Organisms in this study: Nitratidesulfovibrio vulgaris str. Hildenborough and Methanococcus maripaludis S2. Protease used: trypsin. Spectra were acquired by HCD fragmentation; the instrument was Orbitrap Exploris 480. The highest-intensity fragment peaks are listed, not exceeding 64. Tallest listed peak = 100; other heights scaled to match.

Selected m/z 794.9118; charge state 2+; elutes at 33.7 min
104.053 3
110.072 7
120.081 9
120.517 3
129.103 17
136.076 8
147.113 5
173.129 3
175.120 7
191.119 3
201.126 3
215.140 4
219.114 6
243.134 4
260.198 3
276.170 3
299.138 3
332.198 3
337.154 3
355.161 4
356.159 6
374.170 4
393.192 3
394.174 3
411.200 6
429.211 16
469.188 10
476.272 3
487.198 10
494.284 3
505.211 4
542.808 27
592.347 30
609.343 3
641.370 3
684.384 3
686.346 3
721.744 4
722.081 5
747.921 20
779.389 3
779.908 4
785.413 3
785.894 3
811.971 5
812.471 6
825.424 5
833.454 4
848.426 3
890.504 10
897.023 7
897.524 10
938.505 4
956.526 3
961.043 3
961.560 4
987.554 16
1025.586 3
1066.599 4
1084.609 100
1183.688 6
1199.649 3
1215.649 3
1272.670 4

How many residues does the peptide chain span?
16 residues long.

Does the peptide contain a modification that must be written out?
None.

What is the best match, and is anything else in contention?
AGSTGMPPGPFLSELK, 99%

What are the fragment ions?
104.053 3 Imm-M
110.072 7 unassigned
120.081 9 Imm-F
120.517 3 unassigned
129.103 17 y1-H2O
136.076 8 unassigned
147.113 5 y1
173.129 3 int LS-CO
175.120 7 unassigned
191.119 3 unassigned
201.126 3 int LS
215.140 4 int EL-CO
219.114 6 unassigned
243.134 4 int EL
260.198 3 y2
276.170 3 unassigned
299.138 3 b4-H2O
332.198 3 unassigned
337.154 3 unassigned
355.161 4 unassigned
356.159 6 b5-H2O
374.170 4 b5
393.192 3 unassigned
394.174 3 unassigned
411.200 6 unassigned
429.211 16 unassigned
469.188 10 unassigned
476.272 3 y4
487.198 10 b6-H2O
494.284 3 y9++
505.211 4 b6
542.808 27 y10++
592.347 30 unassigned
609.343 3 int PPGPFL
641.370 3 unassigned
684.384 3 unassigned
686.346 3 unassigned
721.744 4 unassigned
722.081 5 unassigned
747.921 20 unassigned
779.389 3 unassigned
779.908 4 unassigned
785.413 3 unassigned
785.894 3 unassigned
811.971 5 unassigned
812.471 6 unassigned
825.424 5 unassigned
833.454 4 unassigned
848.426 3 unassigned
890.504 10 y8
897.023 7 unassigned
897.524 10 unassigned
938.505 4 unassigned
956.526 3 unassigned
961.043 3 unassigned
961.560 4 unassigned
987.554 16 y9
1025.586 3 unassigned
1066.599 4 y10-H2O
1084.609 100 y10
1183.688 6 unassigned
1199.649 3 unassigned
1215.649 3 y11
1272.670 4 y12

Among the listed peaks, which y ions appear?
y1, y2, y4, y8, y9, y10, y11 and y12.

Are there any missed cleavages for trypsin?
The peptide contains none.

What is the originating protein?
Large ribosomal subunit protein uL10 (rpl10, Q6M0L1, Methanococcus maripaludis), residues 131 to 146.

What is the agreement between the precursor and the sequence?
Calculation gives m/z 794.9056, hence an error of +7.8 ppm.